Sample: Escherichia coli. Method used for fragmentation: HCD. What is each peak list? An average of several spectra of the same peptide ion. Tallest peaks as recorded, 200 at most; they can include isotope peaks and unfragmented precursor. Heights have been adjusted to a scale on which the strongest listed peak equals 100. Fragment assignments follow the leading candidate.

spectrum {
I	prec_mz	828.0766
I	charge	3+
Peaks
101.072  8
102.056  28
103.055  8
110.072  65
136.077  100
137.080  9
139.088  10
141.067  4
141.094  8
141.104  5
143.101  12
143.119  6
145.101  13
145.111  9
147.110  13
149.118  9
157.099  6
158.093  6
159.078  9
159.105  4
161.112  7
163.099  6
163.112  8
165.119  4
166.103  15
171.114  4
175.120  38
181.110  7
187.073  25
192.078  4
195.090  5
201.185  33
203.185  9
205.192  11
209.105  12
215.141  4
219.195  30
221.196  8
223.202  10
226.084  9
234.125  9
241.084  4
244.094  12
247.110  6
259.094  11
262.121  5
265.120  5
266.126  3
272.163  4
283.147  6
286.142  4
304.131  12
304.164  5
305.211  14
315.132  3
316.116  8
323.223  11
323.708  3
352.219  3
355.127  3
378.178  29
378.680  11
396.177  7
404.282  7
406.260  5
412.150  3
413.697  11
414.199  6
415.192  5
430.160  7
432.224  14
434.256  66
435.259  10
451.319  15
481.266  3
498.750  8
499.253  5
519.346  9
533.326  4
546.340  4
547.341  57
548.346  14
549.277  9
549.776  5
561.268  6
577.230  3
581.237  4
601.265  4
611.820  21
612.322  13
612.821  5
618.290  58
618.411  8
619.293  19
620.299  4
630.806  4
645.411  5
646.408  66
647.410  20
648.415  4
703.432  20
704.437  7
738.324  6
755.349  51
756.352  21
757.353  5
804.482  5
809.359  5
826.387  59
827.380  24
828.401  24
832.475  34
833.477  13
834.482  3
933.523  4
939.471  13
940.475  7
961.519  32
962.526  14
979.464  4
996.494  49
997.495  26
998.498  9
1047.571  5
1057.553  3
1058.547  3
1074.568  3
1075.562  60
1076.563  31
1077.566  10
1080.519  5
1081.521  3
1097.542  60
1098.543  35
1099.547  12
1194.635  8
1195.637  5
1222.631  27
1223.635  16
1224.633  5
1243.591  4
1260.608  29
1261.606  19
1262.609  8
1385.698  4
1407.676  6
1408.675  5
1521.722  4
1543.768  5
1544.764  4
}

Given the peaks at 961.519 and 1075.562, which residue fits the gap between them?
Difference 114.043, in line with asparagine (N) (residue mass 114.043).

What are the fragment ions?
mz,ion
175.12,y1
304.16,y2
432.22,y3
561.27,y4
618.29,y5
755.35,y6
378.18,y6(2+)
826.39,y7
413.70,y7(2+)
939.47,y8
996.49,y9
498.75,y9(2+)
1097.54,y10
549.28,y10(2+)
1260.61,y11
630.81,y11(2+)
1407.68,y12
1521.72,y13
434.26,b1
547.34,b2
646.41,b3
703.43,b4
832.48,b5
961.52,b6
1075.56,b7
1222.63,b8
1385.70,b9
1543.77,b11
158.09,y1-NH3
601.27,y5-NH3
738.32,y6-NH3
809.36,y7-NH3
979.46,y9-NH3
1080.52,y10-NH3
1243.59,y11-NH3
1057.55,b7-H2O
1058.55,b7-NH3
406.26,a1
519.35,a2
804.48,a5
933.52,a6
1047.57,a7
1194.64,a8
141.07,int. TG-H2O
143.12,int. GI-CO
157.10,int. VG
159.08,int. TG
171.11,int. GI
181.11,int. AH-CO
187.07,int. GE
195.09,int. HG
209.11,int. AH
226.08,int. EN-H2O
234.13,int. NF-CO
241.08,int. EE-H2O
244.09,int. EN
247.11,int. YT-H2O
259.09,int. EE
262.12,int. NF
265.12,int. YT
266.13,int. AHG
272.16,int. TGI
286.14,int. VGE
315.13,int. GEQ
316.12,int. GEE
415.19,int. VGEE
430.16,int. GEEN
101.07,imm. Q
102.06,imm. E
110.07,imm. H
136.08,imm. Y
305.21,whole tag
137.08,imm. Y 13C
378.68,y6(2+) 13C
414.20,y7(2+) 13C
435.26,b1 13C
499.25,y9(2+) 13C
548.35,b2 13C
549.78,y10(2+) 13C
619.29,y5 13C
620.30,y5 13C2
647.41,b3 13C
648.42,b3 13C2
704.44,b4 13C
756.35,y6 13C
757.35,y6 13C2
827.38,y7 13C
833.48,b5 13C
834.48,b5 13C2
940.48,y8 13C
962.53,b6 13C
997.50,y9 13C
998.50,y9 13C2
1076.56,b7 13C
1077.57,b7 13C2
1081.52,y10-NH3 13C
1098.54,y10 13C
1099.55,y10 13C2
1195.64,a8 13C
1223.64,b8 13C
1224.63,b8 13C2
1261.61,y11 13C
1262.61,y11 13C2
1408.68,y12 13C
1544.76,b11 13C

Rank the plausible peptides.
[iTRAQ8plex]-ELVGEENFYTGIAHGEQER [99%]

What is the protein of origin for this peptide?
NADH-quinone oxidoreductase subunit G (nuoG, P33602), residues 330 to 348.

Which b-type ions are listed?
b1, b2, b3, b4, b5, b6, b7, b8, b9 and b11.